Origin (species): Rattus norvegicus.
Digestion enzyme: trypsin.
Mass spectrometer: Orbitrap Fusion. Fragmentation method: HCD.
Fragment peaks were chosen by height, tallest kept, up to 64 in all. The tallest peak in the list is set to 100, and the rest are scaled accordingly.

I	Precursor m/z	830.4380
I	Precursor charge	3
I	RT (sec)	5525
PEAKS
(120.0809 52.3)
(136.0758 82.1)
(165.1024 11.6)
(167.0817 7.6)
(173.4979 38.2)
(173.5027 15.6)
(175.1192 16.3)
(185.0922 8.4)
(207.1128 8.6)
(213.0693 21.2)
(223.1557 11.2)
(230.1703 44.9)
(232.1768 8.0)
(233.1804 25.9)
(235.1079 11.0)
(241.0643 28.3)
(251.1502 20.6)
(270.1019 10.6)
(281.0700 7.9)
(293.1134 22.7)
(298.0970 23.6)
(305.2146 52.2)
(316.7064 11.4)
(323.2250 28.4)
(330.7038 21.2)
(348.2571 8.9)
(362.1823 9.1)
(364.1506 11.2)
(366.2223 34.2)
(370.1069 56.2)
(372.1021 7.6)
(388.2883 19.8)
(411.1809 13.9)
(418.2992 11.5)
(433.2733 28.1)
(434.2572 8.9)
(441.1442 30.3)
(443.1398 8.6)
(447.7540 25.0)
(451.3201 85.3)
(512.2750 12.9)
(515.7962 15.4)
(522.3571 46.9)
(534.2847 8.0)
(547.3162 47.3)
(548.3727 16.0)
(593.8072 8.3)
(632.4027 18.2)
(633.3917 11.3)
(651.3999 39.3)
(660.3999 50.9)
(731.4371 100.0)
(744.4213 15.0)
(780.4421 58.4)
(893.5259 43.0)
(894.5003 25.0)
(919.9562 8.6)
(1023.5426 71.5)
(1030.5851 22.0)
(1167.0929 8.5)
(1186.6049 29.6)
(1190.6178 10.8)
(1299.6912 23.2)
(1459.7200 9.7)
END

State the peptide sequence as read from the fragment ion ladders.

Precursor m/z 830.4380, charge 3+, neutral mass 2488.292 Da.

y ions in order from the C-terminus, measured from water plus a proton (19.018):
y1 451.3201: +432.3023 = K(+304.21)
y2 522.3571: +71.0370 = A
y3 651.3999: +129.0428 = E
y4 780.4421: +129.0422 = E
y5 893.5259: +113.0838 = L/I
y6 1030.5851: +137.0592 = H
y7 1190.6178: +160.0327 = C(+57.02)
From the last y ion to the intact peptide (MH+): 1298.68 = an unresolved gap

Starting from a proton (1.007), the b series reads from the N-terminus:
b1 433.2733: +432.2660 = Q with the terminal +304.21
b2 547.3162: +114.0429 = N
b3 660.3999: +113.0837 = L/I
b4 731.4371: +71.0372 = A
b5 894.5003: +163.0632 = Y
b6 1023.5426: +129.0423 = E
b7 1186.6049: +163.0623 = Y
b8 1299.6912: +113.0863 = L/I
b9 1459.7200: +160.0288 = C(+57.02)

The sequence assigned to this spectrum is [TMTpro]-QNIAYEYLC[Carbamidomethyl]HLEEAK[TMTpro], and its computed mass is 2488.292 Da. The mass differences alone cannot distinguish L from I.

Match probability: 99%
Assigned peaks: 731.4371 = b4 | 451.3201 = y1 | 136.0758 = immonium Y | 1023.5426 = b6 | 780.4421 = y4 | 305.2146 = tag ion | 660.3999 = b3 | 547.3162 = b2 | 522.3571 = y2 | 893.5259 = y5 | 651.3999 = y3 | 1186.6049 = b7 | 433.2733 = b1 | 894.5003 = b5 | 298.0970 = int(C[Carbamidomethyl]H) | 1299.6912 = b8 | 293.1134 = int(YE) | 1030.5851 = y6 | 251.1502 = int(HL) | 632.4027 = a3 | 515.7962 = y6^2 | 411.1809 = int(LC[Carbamidomethyl]H) | 633.3917 = y3-18 | 364.1506 = int(AYE) | 223.1557 = int(HL-28) | 235.1079 = int(AY) | 1190.6178 = y7 | 270.1019 = int(C[Carbamidomethyl]H-28) | 1459.7200 = b9 | 919.9562 = b12^2 | 207.1128 = int(AY-28)